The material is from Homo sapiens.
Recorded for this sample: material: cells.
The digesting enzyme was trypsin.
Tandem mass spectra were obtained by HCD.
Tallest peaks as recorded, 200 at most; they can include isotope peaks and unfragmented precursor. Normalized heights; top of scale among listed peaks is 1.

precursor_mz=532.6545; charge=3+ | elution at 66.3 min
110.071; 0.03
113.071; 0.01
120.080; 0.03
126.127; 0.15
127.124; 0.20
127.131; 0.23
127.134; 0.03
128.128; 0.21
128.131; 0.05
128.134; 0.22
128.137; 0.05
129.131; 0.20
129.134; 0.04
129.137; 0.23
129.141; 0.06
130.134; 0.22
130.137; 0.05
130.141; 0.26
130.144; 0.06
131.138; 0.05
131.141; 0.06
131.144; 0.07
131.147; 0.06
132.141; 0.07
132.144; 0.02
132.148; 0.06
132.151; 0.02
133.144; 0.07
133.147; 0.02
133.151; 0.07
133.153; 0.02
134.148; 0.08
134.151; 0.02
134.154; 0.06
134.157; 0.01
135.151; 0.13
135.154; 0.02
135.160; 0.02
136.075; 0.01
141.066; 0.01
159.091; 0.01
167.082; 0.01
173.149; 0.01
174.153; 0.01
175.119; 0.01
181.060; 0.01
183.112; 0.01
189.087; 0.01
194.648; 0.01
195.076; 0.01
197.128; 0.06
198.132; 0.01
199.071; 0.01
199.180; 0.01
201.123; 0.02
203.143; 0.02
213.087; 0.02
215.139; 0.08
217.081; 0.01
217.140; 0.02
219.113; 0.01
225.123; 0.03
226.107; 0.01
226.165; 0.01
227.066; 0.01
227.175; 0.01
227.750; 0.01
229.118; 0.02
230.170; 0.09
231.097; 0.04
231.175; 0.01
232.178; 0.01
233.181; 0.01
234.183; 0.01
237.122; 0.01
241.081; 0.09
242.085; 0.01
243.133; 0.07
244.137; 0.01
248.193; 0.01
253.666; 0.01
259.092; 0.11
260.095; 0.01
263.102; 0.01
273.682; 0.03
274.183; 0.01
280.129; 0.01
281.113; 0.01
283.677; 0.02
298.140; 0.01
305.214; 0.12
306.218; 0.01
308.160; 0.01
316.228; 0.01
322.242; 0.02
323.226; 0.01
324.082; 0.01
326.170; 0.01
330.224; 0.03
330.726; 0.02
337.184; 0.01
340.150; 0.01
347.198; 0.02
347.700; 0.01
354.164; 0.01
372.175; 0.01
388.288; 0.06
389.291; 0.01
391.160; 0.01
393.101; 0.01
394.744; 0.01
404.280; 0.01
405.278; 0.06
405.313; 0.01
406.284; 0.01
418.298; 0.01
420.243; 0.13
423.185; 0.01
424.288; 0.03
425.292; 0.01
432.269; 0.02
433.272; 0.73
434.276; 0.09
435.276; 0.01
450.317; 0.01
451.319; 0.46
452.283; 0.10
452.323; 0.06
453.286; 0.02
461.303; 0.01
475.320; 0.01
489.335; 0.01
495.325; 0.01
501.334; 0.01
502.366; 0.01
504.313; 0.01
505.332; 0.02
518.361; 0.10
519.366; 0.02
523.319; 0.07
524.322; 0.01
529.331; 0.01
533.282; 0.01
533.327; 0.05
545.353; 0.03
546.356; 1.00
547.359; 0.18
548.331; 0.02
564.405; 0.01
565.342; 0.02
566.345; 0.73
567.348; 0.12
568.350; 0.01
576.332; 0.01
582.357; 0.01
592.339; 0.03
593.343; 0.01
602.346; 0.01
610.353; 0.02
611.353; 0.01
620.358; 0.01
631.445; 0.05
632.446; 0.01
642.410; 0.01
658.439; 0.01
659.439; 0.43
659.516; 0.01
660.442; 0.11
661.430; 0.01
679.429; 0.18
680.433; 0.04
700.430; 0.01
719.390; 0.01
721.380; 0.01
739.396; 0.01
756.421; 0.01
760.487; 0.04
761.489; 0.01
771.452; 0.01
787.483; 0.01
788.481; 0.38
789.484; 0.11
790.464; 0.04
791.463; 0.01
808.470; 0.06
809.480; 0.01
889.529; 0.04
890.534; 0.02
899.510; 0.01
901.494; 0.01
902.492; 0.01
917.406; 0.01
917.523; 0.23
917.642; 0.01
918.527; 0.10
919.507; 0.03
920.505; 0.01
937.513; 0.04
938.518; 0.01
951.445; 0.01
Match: (+304.21)-QLLEELDK(+304.21) [99%]
Calculated mass: 1594.9427 Da | Error: -0.7 ppm | Cleavages seen: 7 of 7 | Protein match: 2-hydroxyacyl-CoA lyase 1 (HACL1, Q9UJ83) | Position in protein: 331-338 | Organism: Homo sapiens | Order not shown by the fragments: none
Ion assignments: 126.127 (tag reporter); 127.124 (tag reporter); 127.131 (tag reporter); 127.134 (tag reporter); 128.128 (tag reporter); 128.131 (tag reporter); 128.134 (tag reporter); 128.137 (tag reporter); 129.131 (tag reporter); 129.134 (tag reporter); 129.137 (tag reporter); 129.141 (tag reporter); 130.134 (tag reporter); 130.137 (tag reporter); 130.141 (tag reporter); 130.144 (tag reporter); 131.138 (tag reporter); 131.141 (tag reporter); 131.144 (tag reporter); 131.147 (tag reporter); 132.141 (tag reporter); 132.144 (tag reporter); 132.148 (tag reporter); 132.151 (tag reporter); 133.144 (tag reporter); 133.147 (tag reporter); 133.151 (tag reporter); 133.153 (tag reporter); 134.148 (tag reporter); 134.151 (tag reporter); 134.154 (tag reporter); 134.157 (tag reporter); 135.151 (tag reporter); 135.154 (tag reporter); 135.160 (tag reporter); 199.180 (int LL-CO); 201.123 (int LD-CO); 215.139 (int LE-CO); 225.123 (int LE-H2O); 226.165 (y1++); 227.175 (int LL); 229.118 (int LD); 231.097 (int EE-CO); 241.081 (int EE-H2O); 242.085 (int EE-H2O isotope); 243.133 (int LE); 244.137 (int LE isotope); 259.092 (int EE); 260.095 (int EE isotope); 283.677 (y2++); 305.214 (intact tag); 306.218 (intact tag isotope); 354.164 (int LEE-H2O); 372.175 (int LEE); 405.278 (a1); 406.284 (a1 isotope); 433.272 (b1); 434.276 (b1 isotope); 435.276 (b1 2nd isotope); 451.319 (y1); 452.323 (y1 isotope); 518.361 (a2); 519.366 (a2 isotope); 529.331 (b2-NH3); 546.356 (b2); 547.359 (b2 isotope); 548.331 (y2-H2O); 566.345 (y2); 567.348 (y2 isotope); 568.350 (y2 2nd isotope); 631.445 (a3); 632.446 (a3 isotope); 642.410 (b3-NH3); 659.439 (b3); 660.442 (b3 isotope); 679.429 (y3); 680.433 (y3 isotope); 760.487 (a4); 761.489 (a4 isotope); 771.452 (b4-NH3); 788.481 (b4); 789.484 (b4 isotope); 790.464 (y4-H2O); 791.463 (y4-H2O isotope); 808.470 (y4); 809.480 (y4 isotope); 889.529 (a5); 890.534 (a5 isotope); 899.510 (b5-H2O); 917.523 (b5); 918.527 (b5 isotope); 919.507 (y5-H2O); 920.505 (y5-H2O isotope); 937.513 (y5); 938.518 (y5 isotope)